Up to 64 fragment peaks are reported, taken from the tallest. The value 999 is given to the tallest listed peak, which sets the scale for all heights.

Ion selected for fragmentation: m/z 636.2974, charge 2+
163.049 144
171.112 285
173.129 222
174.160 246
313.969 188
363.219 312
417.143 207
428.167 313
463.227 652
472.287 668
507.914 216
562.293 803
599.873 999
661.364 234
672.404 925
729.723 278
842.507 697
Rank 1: none found

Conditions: Sample origin: Ovis aries. The sample: material: food residue from copper-alloy cauldron; setting: archaeological burial context. Digest: trypsin. Spectra were acquired on Q Exactive.